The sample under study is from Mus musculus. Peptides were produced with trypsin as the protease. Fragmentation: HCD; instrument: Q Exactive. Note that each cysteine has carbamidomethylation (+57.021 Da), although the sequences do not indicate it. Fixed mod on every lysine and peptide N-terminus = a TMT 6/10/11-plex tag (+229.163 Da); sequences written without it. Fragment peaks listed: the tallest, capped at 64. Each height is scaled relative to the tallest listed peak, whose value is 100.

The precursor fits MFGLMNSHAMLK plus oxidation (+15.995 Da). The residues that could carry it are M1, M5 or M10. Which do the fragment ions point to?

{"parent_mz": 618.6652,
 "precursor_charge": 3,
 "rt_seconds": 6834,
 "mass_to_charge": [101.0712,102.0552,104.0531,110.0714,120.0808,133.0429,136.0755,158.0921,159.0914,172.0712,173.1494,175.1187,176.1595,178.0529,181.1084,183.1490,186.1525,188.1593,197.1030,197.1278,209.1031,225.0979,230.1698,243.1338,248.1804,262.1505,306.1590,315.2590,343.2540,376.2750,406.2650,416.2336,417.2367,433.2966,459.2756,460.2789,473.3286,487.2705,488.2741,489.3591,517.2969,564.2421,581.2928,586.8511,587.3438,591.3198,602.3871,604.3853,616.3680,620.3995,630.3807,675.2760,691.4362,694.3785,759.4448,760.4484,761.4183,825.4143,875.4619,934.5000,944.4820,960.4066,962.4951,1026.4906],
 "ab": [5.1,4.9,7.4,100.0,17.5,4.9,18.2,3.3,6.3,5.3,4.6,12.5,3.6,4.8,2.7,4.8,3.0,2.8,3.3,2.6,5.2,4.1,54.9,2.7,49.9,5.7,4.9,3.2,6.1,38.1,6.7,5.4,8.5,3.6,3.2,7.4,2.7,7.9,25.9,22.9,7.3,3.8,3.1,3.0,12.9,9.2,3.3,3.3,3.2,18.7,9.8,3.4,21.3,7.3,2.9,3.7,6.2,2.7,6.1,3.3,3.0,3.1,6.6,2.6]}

The site that agrees with b3 at 581.2928 and b4 at 694.3785 is M1 and not M5. When tested against y3 at 620.3995, y4 at 691.4362 and b4 at 694.3785, the placement at M1 holds and the placement at M10 does not. The peptide is M[Oxidation]FGLMNSHAMLK; the site is M1.

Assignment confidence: firm
What each peak is: y1 376.28 | y2 489.36 | y3 620.40 | y4 691.44 | b3 581.29 | b4 694.38 | b5 825.41 | b7 1026.49 | y3-H2O 602.39 | b3-CH4SO 517.30 | b4-CH4SO 630.38 | b5-CH4SO 761.42 | b6-CH4SO 875.46 | b7-CH4SO 962.50 | imm M 104.05 | imm H 110.07 | imm F 120.08 | tag ion 230.17